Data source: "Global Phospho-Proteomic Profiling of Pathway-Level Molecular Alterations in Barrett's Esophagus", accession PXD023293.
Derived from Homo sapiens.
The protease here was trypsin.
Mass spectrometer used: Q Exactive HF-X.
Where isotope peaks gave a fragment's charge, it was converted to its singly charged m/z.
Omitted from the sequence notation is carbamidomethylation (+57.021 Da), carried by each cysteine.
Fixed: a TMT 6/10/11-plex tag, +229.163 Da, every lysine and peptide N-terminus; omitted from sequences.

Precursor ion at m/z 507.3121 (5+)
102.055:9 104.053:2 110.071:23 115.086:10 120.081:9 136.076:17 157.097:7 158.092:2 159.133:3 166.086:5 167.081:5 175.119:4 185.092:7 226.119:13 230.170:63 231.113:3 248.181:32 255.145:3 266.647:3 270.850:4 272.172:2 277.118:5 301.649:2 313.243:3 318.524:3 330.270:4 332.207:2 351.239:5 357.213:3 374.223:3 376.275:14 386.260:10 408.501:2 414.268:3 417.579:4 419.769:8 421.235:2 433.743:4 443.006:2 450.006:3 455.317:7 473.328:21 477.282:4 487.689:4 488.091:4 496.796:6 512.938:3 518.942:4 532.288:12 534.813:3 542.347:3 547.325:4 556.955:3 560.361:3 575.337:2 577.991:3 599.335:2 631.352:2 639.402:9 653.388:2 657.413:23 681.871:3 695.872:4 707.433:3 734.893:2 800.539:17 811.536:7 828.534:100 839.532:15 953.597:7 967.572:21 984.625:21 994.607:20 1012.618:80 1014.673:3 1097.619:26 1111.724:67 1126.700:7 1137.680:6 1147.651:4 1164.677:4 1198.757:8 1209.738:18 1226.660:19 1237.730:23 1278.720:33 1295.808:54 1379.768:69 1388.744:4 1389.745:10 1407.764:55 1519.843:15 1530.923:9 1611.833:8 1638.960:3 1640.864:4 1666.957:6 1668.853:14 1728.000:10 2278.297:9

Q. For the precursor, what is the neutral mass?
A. 2531.524 Da [(m/z − 1.00728) × 5].

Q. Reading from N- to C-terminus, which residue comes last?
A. Lysine, symbol K.

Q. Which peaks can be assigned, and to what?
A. y1+ 376.275, y2+ 473.328, y3+ 560.361, y4+ 657.413, y5+ 1014.673, y6+ 1111.724, y7+ 1198.757, y8+ 1295.808, b2+ 374.223, b4+ 828.534, b6+ 1012.618, b8+ 1237.730, y2-H2O+ 455.317, y3-H2O+ 542.347, y3-NH3++ 272.172, y4-H2O+ 639.402, b6-H2O+ 994.607, a4+ 800.539, a6+ 984.625, a8+ 1209.738, cleaved tag 230.170

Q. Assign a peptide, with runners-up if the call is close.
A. GSPKPSPQPSPKPSPK, confident

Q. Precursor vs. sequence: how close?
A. The theoretical m/z is 507.3122, which gives an error of -0.2 ppm.

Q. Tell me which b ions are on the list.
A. b2, b4, b6 and b8.

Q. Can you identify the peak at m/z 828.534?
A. m/z 828.534: b4+, the first 4 residues (GSPK), charge 1+.

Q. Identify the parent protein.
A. Leiomodin-1 (LMOD1, P29536), residues 507 to 522.